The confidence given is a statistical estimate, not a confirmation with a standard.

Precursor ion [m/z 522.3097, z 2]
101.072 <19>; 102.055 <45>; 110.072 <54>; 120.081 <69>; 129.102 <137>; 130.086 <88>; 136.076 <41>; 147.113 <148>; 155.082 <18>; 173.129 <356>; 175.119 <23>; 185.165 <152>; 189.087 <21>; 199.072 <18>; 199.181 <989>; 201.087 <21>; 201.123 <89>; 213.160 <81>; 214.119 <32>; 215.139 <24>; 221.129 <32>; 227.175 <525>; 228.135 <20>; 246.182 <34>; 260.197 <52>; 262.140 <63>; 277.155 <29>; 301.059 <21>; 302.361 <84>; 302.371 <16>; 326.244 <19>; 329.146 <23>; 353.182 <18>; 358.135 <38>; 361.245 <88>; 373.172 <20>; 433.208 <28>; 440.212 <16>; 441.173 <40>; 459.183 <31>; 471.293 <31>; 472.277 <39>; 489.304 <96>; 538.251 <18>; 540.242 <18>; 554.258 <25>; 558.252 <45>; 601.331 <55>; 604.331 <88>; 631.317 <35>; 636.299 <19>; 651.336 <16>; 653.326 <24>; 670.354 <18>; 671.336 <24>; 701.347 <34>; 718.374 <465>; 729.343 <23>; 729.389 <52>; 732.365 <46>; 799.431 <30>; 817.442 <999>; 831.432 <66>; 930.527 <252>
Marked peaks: 147.113 [y(1) +K], 260.197 [y(2) +L], 361.245 [y(3) +T], 489.304 [y(4) +Q], 604.331 [y(5) +D], 718.374 [y(6) +N], 817.442 [y(7) +V], 930.527 [y(8) +L], 227.175 [b(2) +IL], 326.244 [b(3) +V], 129.102 [y(1)-H2O], 130.086 [y(1)-NH3], 471.293 [y(4)-H2O], 472.277 [y(4)-NH3], 701.347 [y(6)-NH3], 799.431 [y(7)-H2O], 199.181 [a(2)], 185.165 [LV-CO internal], 213.160 [LV internal], 214.119 [VN internal], 215.139 [TL internal], 329.146 [VND internal], 358.135 [NDQ internal], 459.183 [NDQT internal], 101.072 [imm(Q)]
Top candidate: ILVNDQTLK
Match confidence: 0.99
Other possibilities: nothing close
Elemental formula: C46H82N12O15 | Share of listed intensity explained: 73% | Bonds covered: 8 of 8 | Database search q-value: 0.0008 | Residues whose order the peaks leave open: none

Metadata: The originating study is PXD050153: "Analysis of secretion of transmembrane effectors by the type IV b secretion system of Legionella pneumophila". Sampled organism(s): Legionella pneumophila. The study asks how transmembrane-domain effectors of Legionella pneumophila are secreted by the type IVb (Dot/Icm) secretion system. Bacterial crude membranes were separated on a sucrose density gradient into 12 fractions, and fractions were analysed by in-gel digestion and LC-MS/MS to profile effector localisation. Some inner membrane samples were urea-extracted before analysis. Proteins were proteolysed with trypsin. Instrument = Q Exactive; fragmentation = HCD.